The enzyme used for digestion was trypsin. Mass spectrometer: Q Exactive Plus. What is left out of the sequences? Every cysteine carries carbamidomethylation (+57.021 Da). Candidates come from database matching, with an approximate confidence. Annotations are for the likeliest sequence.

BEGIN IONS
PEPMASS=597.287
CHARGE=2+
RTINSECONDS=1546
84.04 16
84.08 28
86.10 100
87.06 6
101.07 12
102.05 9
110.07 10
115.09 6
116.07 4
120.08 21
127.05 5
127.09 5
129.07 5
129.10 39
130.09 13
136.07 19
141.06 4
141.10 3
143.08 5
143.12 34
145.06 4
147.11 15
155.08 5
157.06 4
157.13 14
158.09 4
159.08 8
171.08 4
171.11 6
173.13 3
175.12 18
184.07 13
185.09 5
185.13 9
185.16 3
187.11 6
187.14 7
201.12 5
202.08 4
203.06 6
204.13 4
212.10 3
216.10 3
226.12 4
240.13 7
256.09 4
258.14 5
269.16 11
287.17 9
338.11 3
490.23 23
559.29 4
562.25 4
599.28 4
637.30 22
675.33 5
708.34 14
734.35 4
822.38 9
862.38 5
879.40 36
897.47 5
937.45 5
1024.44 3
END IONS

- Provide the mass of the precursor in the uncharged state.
  The expression (m/z − 1.00728) × 2 evaluates to 1192.559 Da.

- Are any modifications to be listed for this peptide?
  None to report.

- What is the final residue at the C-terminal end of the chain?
  Arginine, symbol R.

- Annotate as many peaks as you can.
  m/z 86.10: Imm-L/I
m/z 879.40: y9
m/z 143.12: internal GI-CO
m/z 490.23: y5
m/z 637.30: y6
m/z 120.08: Imm-F
m/z 175.12: y1
m/z 708.34: y7
m/z 184.07: b3-H2O
m/z 822.38: y8
m/z 240.13: internal SGI-H2O
m/z 171.11: internal GI
m/z 87.06: Imm-N
m/z 258.14: internal SGI
m/z 127.05: b2-H2O
m/z 862.38: y9-NH3
m/z 202.08: b3
m/z 158.09: y1-NH3
m/z 145.06: b2

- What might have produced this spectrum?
  * GSGIGNAFGGSNR (confident, 99%)

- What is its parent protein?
  MI domain-containing protein (PHATRDRAFT_47943, B7G5G1), residues 895 to 907.